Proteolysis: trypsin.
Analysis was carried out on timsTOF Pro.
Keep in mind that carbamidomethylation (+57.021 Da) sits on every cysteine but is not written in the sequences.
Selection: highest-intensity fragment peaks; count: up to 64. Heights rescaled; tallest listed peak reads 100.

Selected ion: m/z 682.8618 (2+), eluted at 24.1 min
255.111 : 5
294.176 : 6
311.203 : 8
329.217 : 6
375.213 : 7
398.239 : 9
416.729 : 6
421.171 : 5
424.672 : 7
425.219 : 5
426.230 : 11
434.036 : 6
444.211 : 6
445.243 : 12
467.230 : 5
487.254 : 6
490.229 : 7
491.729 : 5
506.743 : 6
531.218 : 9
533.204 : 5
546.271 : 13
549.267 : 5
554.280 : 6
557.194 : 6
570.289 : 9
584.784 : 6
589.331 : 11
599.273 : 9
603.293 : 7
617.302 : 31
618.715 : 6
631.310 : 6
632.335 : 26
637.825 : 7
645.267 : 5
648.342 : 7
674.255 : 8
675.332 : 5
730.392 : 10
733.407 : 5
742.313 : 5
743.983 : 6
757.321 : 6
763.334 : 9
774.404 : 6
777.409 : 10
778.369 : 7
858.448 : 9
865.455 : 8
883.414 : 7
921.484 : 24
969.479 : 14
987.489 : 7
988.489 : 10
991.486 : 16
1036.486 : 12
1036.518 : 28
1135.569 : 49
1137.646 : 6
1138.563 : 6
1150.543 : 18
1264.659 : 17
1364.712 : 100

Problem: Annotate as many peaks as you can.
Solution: 311.203 is b3-H2O | 329.217 is b3 | 426.230 is b4-H2O | 589.331 is y5 | 631.310 is b6-NH3 | 632.335 is y11^2 | 648.342 is b6 | 921.484 is y8 | 991.486 is b9 | 1036.518 is y9 | 1135.569 is y10 | 1364.712 is prec

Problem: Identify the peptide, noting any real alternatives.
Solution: TKVDGFQTNINK
Posterior probability: 0.99
Next best: n/a

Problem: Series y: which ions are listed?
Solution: y5, y8, y9, y10 and y11.